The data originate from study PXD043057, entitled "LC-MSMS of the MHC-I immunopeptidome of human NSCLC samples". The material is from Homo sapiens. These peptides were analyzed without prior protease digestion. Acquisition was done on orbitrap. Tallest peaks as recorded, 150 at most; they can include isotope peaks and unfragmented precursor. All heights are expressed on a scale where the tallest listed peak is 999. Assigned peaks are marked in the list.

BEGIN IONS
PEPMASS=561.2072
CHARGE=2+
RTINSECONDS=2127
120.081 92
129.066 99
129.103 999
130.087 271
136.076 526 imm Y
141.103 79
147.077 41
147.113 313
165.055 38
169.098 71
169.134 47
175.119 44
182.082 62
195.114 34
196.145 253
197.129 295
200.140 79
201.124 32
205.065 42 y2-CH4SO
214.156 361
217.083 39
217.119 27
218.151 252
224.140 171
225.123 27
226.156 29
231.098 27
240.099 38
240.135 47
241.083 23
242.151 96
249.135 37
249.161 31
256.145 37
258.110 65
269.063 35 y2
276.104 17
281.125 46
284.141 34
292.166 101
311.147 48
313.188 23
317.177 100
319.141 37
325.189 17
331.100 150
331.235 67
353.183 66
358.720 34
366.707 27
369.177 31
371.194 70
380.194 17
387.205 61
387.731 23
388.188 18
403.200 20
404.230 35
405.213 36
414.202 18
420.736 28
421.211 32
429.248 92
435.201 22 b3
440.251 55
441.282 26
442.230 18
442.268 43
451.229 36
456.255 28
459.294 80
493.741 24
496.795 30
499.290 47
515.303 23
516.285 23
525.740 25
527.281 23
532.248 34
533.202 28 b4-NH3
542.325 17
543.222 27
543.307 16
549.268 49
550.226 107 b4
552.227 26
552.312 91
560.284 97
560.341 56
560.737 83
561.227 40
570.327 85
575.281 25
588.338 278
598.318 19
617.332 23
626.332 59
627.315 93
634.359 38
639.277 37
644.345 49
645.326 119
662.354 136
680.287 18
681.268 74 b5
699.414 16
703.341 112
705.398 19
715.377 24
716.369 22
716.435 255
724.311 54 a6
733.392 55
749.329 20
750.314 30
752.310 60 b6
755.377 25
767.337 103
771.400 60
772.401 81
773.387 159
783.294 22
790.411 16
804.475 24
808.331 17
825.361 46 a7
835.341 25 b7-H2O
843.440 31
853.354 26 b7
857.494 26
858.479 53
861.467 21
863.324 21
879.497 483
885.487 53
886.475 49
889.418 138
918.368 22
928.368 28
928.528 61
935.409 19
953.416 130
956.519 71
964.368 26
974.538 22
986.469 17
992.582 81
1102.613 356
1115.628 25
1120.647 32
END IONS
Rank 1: RYDDMATCM[Oxidation] - strong
Molecular formula: C43H68N12O17S3 | Monoisotopic mass: 1120.3988 Da | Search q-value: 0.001 | Source protein: 14-3-3 protein theta (YWHAQ, P27348) | Observed mass: 1120.400 Da
Another precursor seems to contribute: QLYKEQLAK [z=2] - y1 147.113, y2 218.151, b2 242.151, y3 331.235, b3 405.213, y4 459.294, y5 588.338, b5 662.354, y6 716.435, b6 790.411, y7 879.497, y8 992.582